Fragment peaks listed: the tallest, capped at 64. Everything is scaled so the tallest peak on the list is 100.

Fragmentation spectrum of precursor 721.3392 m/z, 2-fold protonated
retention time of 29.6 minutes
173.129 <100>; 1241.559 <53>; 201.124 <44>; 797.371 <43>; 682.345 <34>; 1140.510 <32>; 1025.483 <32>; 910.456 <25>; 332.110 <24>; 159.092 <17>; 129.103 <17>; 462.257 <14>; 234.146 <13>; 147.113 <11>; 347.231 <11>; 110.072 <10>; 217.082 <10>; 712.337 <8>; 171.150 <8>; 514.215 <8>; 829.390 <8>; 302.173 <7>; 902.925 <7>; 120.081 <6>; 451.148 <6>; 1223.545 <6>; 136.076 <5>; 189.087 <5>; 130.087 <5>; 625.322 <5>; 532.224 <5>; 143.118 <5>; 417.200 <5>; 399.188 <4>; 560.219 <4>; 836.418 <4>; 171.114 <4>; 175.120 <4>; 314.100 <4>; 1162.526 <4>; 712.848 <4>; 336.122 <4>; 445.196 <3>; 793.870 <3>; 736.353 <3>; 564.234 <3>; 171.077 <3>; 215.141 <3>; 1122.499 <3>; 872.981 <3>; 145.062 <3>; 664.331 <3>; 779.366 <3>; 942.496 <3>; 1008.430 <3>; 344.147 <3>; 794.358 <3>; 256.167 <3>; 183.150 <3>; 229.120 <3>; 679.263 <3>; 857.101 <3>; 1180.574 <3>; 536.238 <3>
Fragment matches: 147.11 y_1 | 234.15 y_2 | 347.23 y_3 | 462.26 y_4 | 625.32 y_5 | 682.35 y_6 | 797.37 y_7 | 399.19 y_7^2 | 910.46 y_8 | 1025.48 y_9 | 1140.51 y_10 | 1241.56 y_11 | 201.12 b_2 | 302.17 b_3 | 417.20 b_4 | 532.22 b_5 | 129.10 y_1-H2O | 130.09 y_1-NH3 | 664.33 y_6-H2O | 779.37 y_7-H2O | 1122.50 y_10-H2O | 1223.55 y_11-H2O | 514.22 b_5-H2O | 173.13 a_2 | 712.34 prec-H2O^2 | 189.09 int. TD-CO | 215.14 int. LT | 217.08 int. TD | 229.12 int. DL | 314.10 int. TDD-H2O | 332.11 int. TDD | 336.12 int. DGY | 344.15 int. DDL | 445.20 int. LTDD | 451.15 int. DGYD | 136.08 imm Y
Sequence: SLTDDLDGYDLSK (0.99)
Mods: none
Chemical formula: C61H96N14O26
Theoretical neutral mass: 1440.6620 Da
Precursor error: +1.3 ppm
Share of listed intensity explained: 82%
Bond coverage: 11 of 12
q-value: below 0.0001
From protein: DNA-binding domain, excisionase family (DVU_3193, Q725M0)
Residues: 343-355
Species: Nitratidesulfovibrio vulgaris
Observed mass: 1440.664 Da
Residues the ladder does not order: S1-L2

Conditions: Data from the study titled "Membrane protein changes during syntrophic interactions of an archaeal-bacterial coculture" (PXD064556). Species listed for the study: Nitratidesulfovibrio vulgaris str. Hildenborough and Methanococcus maripaludis S2. The sample: material: whole cells; medium: CCMA medium, anaerobic, 37 °C; time: stationary phase. Protease used: trypsin. Instrument: Orbitrap Exploris 480; fragmentation: HCD.